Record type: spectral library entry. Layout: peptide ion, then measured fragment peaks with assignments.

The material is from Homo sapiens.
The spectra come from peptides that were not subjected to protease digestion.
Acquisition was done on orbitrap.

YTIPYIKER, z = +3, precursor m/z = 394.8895
(84.045,5)(imm E-H2O) (84.082,1)(imm K-NH3) (86.072,1) (86.097,21)(imm L/I)
(91.055,3) (100.087,1) (101.072,1) (102.056,4)(imm E)
(107.049,5) (112.087,2)(imm R-NH3) (119.050,4) (120.081,13)
(129.066,1) (129.103,2) (136.076,54)(imm Y) (147.044,10)
(159.101,2) (173.152,4) (175.120,20)(y1) (183.114,1)
(187.109,2) (187.145,18)(int. TI-CO) (192.102,8) (197.127,2)
(201.124,1) (215.139,1)(int. TI) (218.850,2) (218.876,2)
(232.140,7) (233.129,10)(int. PY-CO) (237.125,4)(a2) (259.142,8)
(261.124,5)(int. PY) (272.232,1) (276.167,7) (284.136,1)
(297.189,1) (304.162,2)(y2) (316.162,2) (317.139,1)
(327.794,2) (331.803,1) (333.619,2) (340.464,2)
(347.122,1) (353.121,8) (354.709,2)(y5 2+) (359.617,3)
(362.129,1) (377.214,1) (432.258,8)(y3) (434.237,2)
(451.662,3) (453.067,1) (545.345,16)(y4) (604.334,1)
(708.405,15)(y5) (722.248,4) (805.452,100)(y6) (826.866,2)
P(correct): 0.99

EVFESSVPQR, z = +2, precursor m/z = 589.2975
(84.045,1)(imm E-H2O) (86.097,6) (101.072,1)(imm Q) (102.056,6)(a1)
(110.073,1) (120.081,73)(imm F) (129.103,3) (130.066,1)
(136.076,4) (156.102,2) (159.077,1) (175.120,15)(y1)
(183.113,14) (186.091,1) (187.109,1)(int. SV) (201.124,69)(a2)
(211.109,9)(b2-H2O) (215.139,2) (217.082,1)(int. ES) (217.154,2)
(219.150,2)(int. VF-CO) (226.120,1)(int. PQ) (229.119,29)(b2) (243.138,1)
(247.144,1)(int. VF) (249.124,18)(int. FE-CO) (277.119,33)(int. FE) (303.178,2)(y2)
(317.219,2) (330.181,3) (340.194,1) (346.140,3)(int. FES-H2O)
(354.220,3) (358.176,14)(b3-H2O) (364.148,5)(int. FES) (367.163,1)
(376.188,4)(b3) (383.205,15)(y3-NH3) (385.178,1) (400.231,71)(y3)
(415.158,3) (433.170,1) (457.232,1) (459.210,18)
(464.683,1) (466.230,1) (487.217,6)(b4-H2O) (499.300,12)(y4)
(505.227,2)(b4) (532.242,1) (574.243,1) (586.332,33)(y5)
(604.302,3) (655.349,2)(y6-H2O) (673.363,100)(y6) (733.347,1)
(784.394,13)(y7-H2O) (802.405,54)(y7) (879.368,2) (891.444,1)
(917.397,1) (931.459,2)(y8-H2O) (949.474,77)(y8) (1159.643,7)
P(correct): 0.99